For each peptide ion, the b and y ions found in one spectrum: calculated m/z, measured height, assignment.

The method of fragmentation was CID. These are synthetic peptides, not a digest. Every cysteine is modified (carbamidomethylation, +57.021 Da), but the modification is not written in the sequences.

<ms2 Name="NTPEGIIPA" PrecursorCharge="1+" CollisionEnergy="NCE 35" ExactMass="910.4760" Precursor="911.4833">
<productMz>300.1918 413.2758 442.1932 470.2973 499.2147 599.3399 612.2988 696.3926 725.3828 797.4404 822.4356</productMz>
<rel_int>7 2 7 7 17 3 134 362 999 9 40</rel_int>
<ion>"y3+" "y4+" "b4+" "y5+" "b5+" "y6+" "b6+" "y7+" "b7+" "y8+" "b8+"</ion>
</ms2>

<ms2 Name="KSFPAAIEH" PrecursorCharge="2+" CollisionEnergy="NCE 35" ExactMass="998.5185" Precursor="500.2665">
<productMz>156.0768 216.1343 235.1239 266.1499 285.1194 319.1689 358.2105 363.2027 392.7030 398.2034 422.7318 436.2191 460.2554 469.2405 531.2925 540.2776 602.3297 637.3304 715.4138 784.3988 844.4564 871.4308</productMz>
<rel_int>263 69 6 3 144 52 5 157 112 104 9 8 22 98 31 67 79 859 222 415 582 999</rel_int>
<ion>"y1+" "b2+" "y4++" "b5++" "y2+" "y6++" "b7++" "b3+" "y7++" "y3+" "b8++" "y8++" "b4+" "y4+" "b5+" "y5+" "b6+" "y6+" "b7+" "y7+" "b8+" "y8+"</ion>
</ms2>

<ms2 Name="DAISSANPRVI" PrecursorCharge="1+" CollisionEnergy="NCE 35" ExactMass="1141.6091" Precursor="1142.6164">
<productMz>387.1874 387.2714 474.2195 484.3242 545.2566 598.3671 659.2995 669.4042 756.3522 756.4363 843.4683 912.4534 956.5524 1011.5218 1027.5895</productMz>
<rel_int>2 2 1 54 4 12 9 17 28 28 11 98 18 52 999</rel_int>
<ion>"b4+" "y3+" "b5+" "y4+" "b6+" "y5+" "b7+" "y6+" "b8+" "y7+" "y8+" "b9+" "y9+" "b10+" "y10+"</ion>
</ms2>

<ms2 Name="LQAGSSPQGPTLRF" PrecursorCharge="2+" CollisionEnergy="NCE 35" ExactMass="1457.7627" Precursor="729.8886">
<productMz>242.1499 313.1870 322.1874 370.2085 409.7296 435.2714 457.2405 458.2560 501.7720 536.3191 544.2725 545.2880 573.7988 609.3173 633.3719 641.3253 647.3491 673.3466 690.3933 769.3839 818.4519 826.4053 915.5047 923.4581 1002.5367 1024.5059 1089.5687 1137.5898 1146.5902 1217.6273 1293.6909 1345.6859</productMz>
<rel_int>187 110 209 39 3 59 90 45 16 23 193 38 4 612 173 14 443 84 410 125 40 57 999 10 368 25 165 160 325 745 1 3</rel_int>
<ion>"b2+" "b3+" "y2+" "b4+" "y7++" "y3+" "b5+" "y8++" "y9++" "y4+" "b6+" "y10++" "y11++" "y12++" "y5+" "b7+" "b13++" "y13++" "y6+" "b8+" "y7+" "b9+" "y8+" "b10+" "y9+" "b11+" "y10+" "b12+" "y11+" "y12+" "b13+" "y13+"</ion>
</ms2>

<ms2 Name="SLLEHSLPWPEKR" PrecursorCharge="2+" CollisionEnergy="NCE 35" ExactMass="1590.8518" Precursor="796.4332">
<productMz>303.2139 314.2074 334.1741 432.2565 439.2425 443.2500 463.2664 506.7823 529.3093 532.2822 575.3118 580.3090 645.3299 667.3409 696.3751 709.3774 715.3886 780.4250 812.4413 877.4778 925.5254 1012.5574 1063.5571 1149.6163 1160.6099 1278.6589 1289.6525 1391.7430 1417.7474</productMz>
<rel_int>196 18 11 22 34 42 42 70 287 22 144 175 20 304 219 207 144 616 999 19 209 321 147 209 7 42 182 9 131</rel_int>
<ion>"y2+" "b3+" "b6++" "y3+" "b8++" "b4+" "y7++" "y8++" "y4+" "b9++" "y9++" "b5+" "b11++" "b6+" "y11++" "b12++" "y5+" "b7+" "y6+" "b8+" "y7+" "y8+" "b9+" "y9+" "b10+" "y10+" "b11+" "y11+" "b12+"</ion>
</ms2>

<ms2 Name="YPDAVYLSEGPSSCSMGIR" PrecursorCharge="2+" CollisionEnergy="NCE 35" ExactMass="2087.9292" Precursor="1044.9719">
<productMz>345.2245 376.1503 447.1874 476.2650 497.7259 526.2366 546.2559 563.2970 590.7579 634.2739 690.8159 709.3192 723.3276 810.3597 821.8818 822.4033 857.4004 897.3917 909.4352 994.4445 1038.4779 1051.4659 1095.4993 1180.5085 1192.5521 1267.5405 1279.5841 1366.6161 1380.6246 1526.6467 1543.6880 1613.6788 1642.7563 1713.7935 1744.7194 1801.7407 1828.8204 1914.8248 1925.8732</productMz>
<rel_int>32 65 71 33 14 9 232 82 3 21 7 182 126 125 18 300 55 42 71 592 5 848 131 374 9 999 22 18 415 72 460 13 53 27 10 3 14 17 1</rel_int>
<ion>"y3+" "b3+" "b4+" "y4+" "y9++" "y10++" "b5+" "y5+" "y11++" "y12++" "y13++" "b6+" "y6+" "y7+" "y15++" "b7+" "y16++" "y8+" "b8+" "y9+" "b9+" "y10+" "b10+" "y11+" "b11+" "y12+" "b12+" "b13+" "y13+" "b14+" "y14+" "b15+" "y15+" "y16+" "b16+" "b17+" "y17+" "b18+" "y18+"</ion>
</ms2>

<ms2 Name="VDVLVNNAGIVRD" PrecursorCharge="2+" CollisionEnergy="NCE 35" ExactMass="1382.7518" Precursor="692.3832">
<productMz>215.1026 290.1459 314.1711 389.2143 427.2551 479.2592 502.2984 526.3235 535.8013 559.3198 585.3355 625.8644 630.3569 640.3665 642.8489 744.3999 754.4094 825.4465 858.4428 882.4680 957.5112 995.5520 1070.5953 1094.6205 1169.6637 1250.7216 1284.6907</productMz>
<rel_int>17 160 98 268 215 7 76 264 47 251 118 999 142 77 38 136 60 103 597 44 339 160 126 156 13 4 3</rel_int>
<ion>"b2+" "y2+" "b3+" "y3+" "b4+" "y9++" "y4+" "b5+" "y10++" "y5+" "y11++" "b12++" "y6+" "b6+" "y12++" "y7+" "b7+" "b8+" "y8+" "b9+" "y9+" "b10+" "y10+" "b11+" "y11+" "b12+" "y12+"</ion>
</ms2>

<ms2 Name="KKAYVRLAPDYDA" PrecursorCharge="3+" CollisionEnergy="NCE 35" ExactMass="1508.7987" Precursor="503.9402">
<productMz>205.0819 246.1525 257.1972 295.6867 328.2343 368.1452 373.7372 430.2793 460.7273 465.7978 483.1722 491.2976 514.3242 571.8376 580.2249 590.3661 627.3117 651.2620 653.3693 691.3591 710.8828 746.4672 764.3461 920.4472 930.5883</productMz>
<rel_int>41 1 1 1 1 11 7 9 1 165 15 19 8 155 33 1 1 1 252 4 999 1 1 1 1</rel_int>
<ion>"y2+" "b4++" "b2+" "b5++" "b3+" "y3+" "b6++" "b7++" "y8++" "b8++" "y4+" "b4+" "b9++" "b10++" "y5+" "b5+" "y11++" "y6+" "b11++" "y12++" "b12++" "b6+" "y7+" "y8+" "b8+"</ion>
</ms2>

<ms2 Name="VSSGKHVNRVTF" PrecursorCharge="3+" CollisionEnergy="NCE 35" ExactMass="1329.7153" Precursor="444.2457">
<productMz>166.0863 187.1077 230.1317 267.1339 274.1397 298.6612 318.6768 331.1612 348.1954 366.2024 368.2110 405.2169 436.7405 459.2562 483.2674 500.7880 522.3035 529.2987 532.8016 572.8147 583.3254 596.3151 616.3307 636.3464 695.3835 735.4148 872.4737 965.5275 1000.5687</productMz>
<rel_int>58 88 1 26 3 9 1 5 31 17 44 27 67 180 18 14 16 85 10 873 120 25 999 64 2 21 30 2 1</rel_int>
<ion>"y1+" "b2+" "b5++" "y2+" "b3+" "b6++" "y5++" "b4+" "b7++" "y3+" "y6++" "b8++" "y7++" "b5+" "b9++" "y8++" "y4+" "y9++" "b10++" "y10++" "b11++" "b6+" "y11++" "y5+" "b7+" "y6+" "y7+" "b9+" "y8+"</ion>
</ms2>

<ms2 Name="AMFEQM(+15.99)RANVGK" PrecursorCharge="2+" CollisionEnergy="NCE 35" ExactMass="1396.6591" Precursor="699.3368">
<productMz>203.0849 204.1343 303.2027 350.1533 396.2133 417.2456 455.6991 460.2426 479.1959 488.2827 491.2177 524.7639 548.2391 597.7734 598.2980 607.2545 626.2841 644.3839 663.8183 754.2899 791.4193 910.3910 919.4778 981.4281 1048.5204 1095.4711 1194.5394 1195.5889 1251.5609 1326.6293</productMz>
<rel_int>27 151 205 95 12 113 36 170 103 178 30 170 191 125 999 97 123 280 212 45 172 140 239 221 130 335 776 370 218 4</rel_int>
<ion>"b2+" "y2+" "y3+" "b3+" "y7++" "y4+" "b7++" "y8++" "b4+" "y5+" "b8++" "y9++" "b9++" "b10++" "y10++" "b5+" "b11++" "y6+" "y11++" "b6+" "y7+" "b7+" "y8+" "b8+" "y9+" "b9+" "b10+" "y10+" "b11+" "y11+"</ion>
</ms2>

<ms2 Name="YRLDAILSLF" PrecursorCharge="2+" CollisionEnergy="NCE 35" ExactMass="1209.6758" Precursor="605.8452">
<productMz>279.1703 310.1635 320.1717 366.2024 423.2476 433.2558 466.7636 479.2864 523.3057 548.2827 592.3705 619.3198 663.4076 732.4039 778.4345 845.4880 891.5186 932.5200 1045.6040 1047.6198</productMz>
<rel_int>153 5 29 95 24 78 279 157 999 56 56 80 19 254 20 421 53 376 301 3</rel_int>
<ion>"y2+" "b5++" "b2+" "y3+" "b7++" "b3+" "b8++" "y4+" "b9++" "b4+" "y5+" "b5+" "y6+" "b6+" "y7+" "b7+" "y8+" "b8+" "b9+" "y9+"</ion>
</ms2>

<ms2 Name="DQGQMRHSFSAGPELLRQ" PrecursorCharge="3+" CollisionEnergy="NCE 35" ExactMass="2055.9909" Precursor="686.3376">
<productMz>244.0928 265.1765 301.1143 303.1775 378.2242 416.2616 427.1903 429.1729 442.2534 470.7063 529.3456 544.2405 559.3036 560.2133 587.7565 623.2751 658.3882 671.3491 700.3122 716.3145 749.3997 755.4410 764.8335 812.4625 814.9199 821.3755 853.3734 877.9176 878.9492 883.4996 907.4600 940.4054 955.9681 970.5316 971.4893 1087.4738 1117.6000 1174.5059 1204.6321 1245.5430 1302.5645 1341.6909 1497.7921 1528.6598</productMz>
<rel_int>71 6 11 19 44 35 45 28 38 71 89 86 55 39 101 146 384 382 45 97 98 194 98 303 101 153 149 51 124 94 382 32 999 112 67 13 16 6 18 6 7 1 1 1</rel_int>
<ion>"b2+" "y4++" "b3+" "y2+" "y6++" "y3+" "b7++" "b4+" "y8++" "b8++" "y4+" "b9++" "y10++" "b5+" "b10++" "b11++" "y5+" "y12++" "b13++" "b6+" "y13++" "y6+" "b14++" "y7+" "y14++" "b15++" "b7+" "b16++" "y15++" "y8+" "y16++" "b8+" "b17++" "y9+" "y17++" "b9+" "y10+" "b10+" "y11+" "b11+" "b12+" "y12+" "y13+" "b14+"</ion>
</ms2>

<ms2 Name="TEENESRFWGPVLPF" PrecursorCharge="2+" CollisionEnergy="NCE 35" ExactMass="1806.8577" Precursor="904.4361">
<productMz>263.1390 360.1401 376.2231 423.6830 474.1831 497.2173 572.3442 603.2256 603.3269 629.3657 667.2940 690.2577 716.8282 724.8697 773.3702 789.3910 815.4450 821.8966 846.3588 962.5134 993.4272 1118.6145 1179.5065 1205.6466 1236.5280 1333.5808 1334.6892 1432.6492 1448.7321 1545.7333 1577.7747</productMz>
<rel_int>144 4 123 1 6 1 128 10 10 264 15 8 256 4 999 17 120 97 76 37 151 19 596 27 244 2 8 265 9 781 2</rel_int>
<ion>"y2+" "b3+" "y3+" "b7++" "b4+" "b8++" "y5+" "b5+" "y10++" "y6+" "b11++" "b6+" "b12++" "y12++" "b13++" "y13++" "y7+" "b14++" "b7+" "y8+" "b8+" "y9+" "b9+" "y10+" "b10+" "b11+" "y11+" "b12+" "y12+" "b13+" "y13+"</ion>
</ms2>